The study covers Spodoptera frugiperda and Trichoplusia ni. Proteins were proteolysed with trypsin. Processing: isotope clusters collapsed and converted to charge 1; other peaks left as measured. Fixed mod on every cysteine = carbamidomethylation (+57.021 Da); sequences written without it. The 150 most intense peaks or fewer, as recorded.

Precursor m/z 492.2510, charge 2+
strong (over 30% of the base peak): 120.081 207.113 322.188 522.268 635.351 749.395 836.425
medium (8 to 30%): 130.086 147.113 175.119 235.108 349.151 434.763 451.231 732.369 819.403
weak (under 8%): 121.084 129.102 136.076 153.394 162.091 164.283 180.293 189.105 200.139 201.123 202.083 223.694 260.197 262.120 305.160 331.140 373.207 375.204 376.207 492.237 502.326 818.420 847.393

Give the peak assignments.
Imm-F 120.081
Imm-F M+1 121.084
y1 175.119
int SN 202.083
a2 207.113
b2 235.108
y2-NH3 305.160
y2 322.188
b3-H2O 331.140
b3 349.151
y6^2+ 375.204
y3 451.231
y4 522.268
y5 635.351
y6-NH3 732.369
y6 749.395
y7-H2O 818.420
y7-NH3 819.403
y7 836.425

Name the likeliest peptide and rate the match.
FSNIAEFR
How sure: 99%

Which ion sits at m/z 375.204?
Assignment for m/z 375.204: y6^2+, i.e. the last 6 residues (NIAEFR), charge 2+.